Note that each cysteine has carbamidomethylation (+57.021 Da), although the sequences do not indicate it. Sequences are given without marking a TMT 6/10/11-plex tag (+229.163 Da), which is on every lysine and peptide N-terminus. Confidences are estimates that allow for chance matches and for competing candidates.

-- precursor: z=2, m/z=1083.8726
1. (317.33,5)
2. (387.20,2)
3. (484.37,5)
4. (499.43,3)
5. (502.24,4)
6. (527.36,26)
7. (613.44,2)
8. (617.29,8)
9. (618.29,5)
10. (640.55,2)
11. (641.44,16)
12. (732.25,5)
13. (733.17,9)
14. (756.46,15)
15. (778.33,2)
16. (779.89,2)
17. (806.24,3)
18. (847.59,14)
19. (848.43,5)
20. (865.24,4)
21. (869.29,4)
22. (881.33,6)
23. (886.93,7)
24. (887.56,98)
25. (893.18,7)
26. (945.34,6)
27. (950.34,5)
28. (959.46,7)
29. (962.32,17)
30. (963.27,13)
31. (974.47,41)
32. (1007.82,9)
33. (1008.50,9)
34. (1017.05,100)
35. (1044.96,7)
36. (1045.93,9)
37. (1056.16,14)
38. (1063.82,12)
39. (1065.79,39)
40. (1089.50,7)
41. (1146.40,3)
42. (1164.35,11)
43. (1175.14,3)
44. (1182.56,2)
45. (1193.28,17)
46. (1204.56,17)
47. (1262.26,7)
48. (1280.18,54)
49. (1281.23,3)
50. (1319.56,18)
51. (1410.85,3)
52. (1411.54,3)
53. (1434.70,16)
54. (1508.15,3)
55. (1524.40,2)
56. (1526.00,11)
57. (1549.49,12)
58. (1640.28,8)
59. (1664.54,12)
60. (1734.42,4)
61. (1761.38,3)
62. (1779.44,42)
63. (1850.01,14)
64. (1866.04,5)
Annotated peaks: 733.17 (y6), 963.27 (y8 +DD), 1193.28 (y10 +DD), 1280.18 (y11 +S), 1640.28 (y14 +NDM), 317.33 (b1 +S), 527.36 (b3 +PL), 641.44 (b4 +N), 756.46 (b5 +D), 887.56 (b6 +M), 974.47 (b7 +S), 1089.50 (b8 +D), 1204.56 (b9 +D), 1319.56 (b10 +D), 1434.70 (b11 +D), 1549.49 (b12 +D), 1664.54 (b13 +D), 865.24 (y8-H3PO4), 945.34 (y8-H2O), 1262.26 (y11-H2O), 499.43 (a3), 613.44 (a4), 1281.23 (y11 isotope)
ID: SPLNDMSDDDDDDDSS(+79.97)D
Probability: 70%
Competing matches: SPLNDMSDDDDDDDS(+79.97)SD (25%)
From protein: Pleckstrin homology domain-containing family F member 2 (PLEKHF2, Q9H8W4); Location: 233-249

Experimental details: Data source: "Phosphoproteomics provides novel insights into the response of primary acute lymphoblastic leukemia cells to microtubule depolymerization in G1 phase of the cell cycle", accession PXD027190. Organism(s): Homo sapiens. Experimental condition: strain: ALL-5 primary acute lymphoblastic leukemia cells; material: cells (G1 phase, elutriated); health: acute lymphoblastic leukemia; medium: Iscove's Modified Dulbecco's Medium with supplements; extract: phosphopeptide enriched (TiO2 and Fe-NTA). The peptides come from proteins digested with trypsin. The measurements were made on Orbitrap Fusion Lumos. Expect fragment mass errors of up to 0.5 m/z.